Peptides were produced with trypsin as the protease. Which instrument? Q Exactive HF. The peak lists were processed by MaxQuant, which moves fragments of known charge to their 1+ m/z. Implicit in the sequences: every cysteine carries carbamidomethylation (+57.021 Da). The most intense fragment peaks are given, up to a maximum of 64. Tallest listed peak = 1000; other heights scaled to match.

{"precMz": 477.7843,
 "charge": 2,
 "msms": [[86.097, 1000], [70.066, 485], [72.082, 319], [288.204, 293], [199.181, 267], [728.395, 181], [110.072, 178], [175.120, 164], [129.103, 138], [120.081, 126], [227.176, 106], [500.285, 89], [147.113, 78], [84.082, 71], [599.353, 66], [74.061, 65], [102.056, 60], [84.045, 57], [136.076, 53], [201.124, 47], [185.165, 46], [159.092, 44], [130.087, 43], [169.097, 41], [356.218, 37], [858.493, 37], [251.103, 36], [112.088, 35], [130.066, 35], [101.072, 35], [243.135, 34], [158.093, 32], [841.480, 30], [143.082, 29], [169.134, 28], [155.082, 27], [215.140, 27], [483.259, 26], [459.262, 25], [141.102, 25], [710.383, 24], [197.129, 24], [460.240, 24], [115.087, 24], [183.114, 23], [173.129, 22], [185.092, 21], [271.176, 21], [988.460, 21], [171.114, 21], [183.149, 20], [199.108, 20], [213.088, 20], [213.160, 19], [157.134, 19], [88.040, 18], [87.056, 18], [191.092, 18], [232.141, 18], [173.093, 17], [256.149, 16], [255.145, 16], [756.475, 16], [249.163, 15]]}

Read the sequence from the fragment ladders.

The precursor ion at m/z 477.7843 carries charge 2+, so its neutral mass is 953.554 Da.

The y ladder begins at 19.018 (water plus a proton) and is read from the C-terminus:
y1 175.120: +156.102 = R
y2 288.204: +113.084 = L/I
y4 500.285: +212.081 = a gap (could be D + P, in either order)
y5 599.353: +99.068 = V
y6 728.395: +129.042 = E
y7 841.480: +113.085 = L/I
Last y ion to whole peptide (MH+): 113.08 = L/I

The b-ion series, read from the N-terminus, with a start of 1.007 (one proton):
b2 227.176: +226.169 = a gap consistent with L/I + L/I
b3 356.218: +129.042 = E

The steps fix LLEV[gap 212.081]LR, where a mass stands for residues that they leave open. Each L may be isoleucine.

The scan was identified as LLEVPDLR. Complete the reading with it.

PD weighs 212.080, for the gap of 212.081.
Its calculated mass is 953.555 Da, and the precursor gives 953.554.

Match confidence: 0.99
Explained peaks: immonium L/I at 86.097 | immonium P at 70.066 | immonium V at 72.082 | y2 at 288.204 | a2 at 199.181 | y6 at 728.395 | y1 at 175.120 | b2 at 227.176 | y4 at 500.285 | y5 at 599.353 | immonium E at 102.056 | immonium E-H2O at 84.045 | b3 at 356.218 | immonium R-NH3 at 112.088 | int. LE at 243.135 | y1-NH3 at 158.093 | y7 at 841.480 | int. VP-CO at 169.134 | int. LE-CO at 215.140 | y4-NH3 at 483.259 | y6-H2O at 710.383 | int. VP at 197.129 | int. PD-CO at 185.092 | y2-NH3 at 271.176 | int. PD at 213.088 | immonium D at 88.040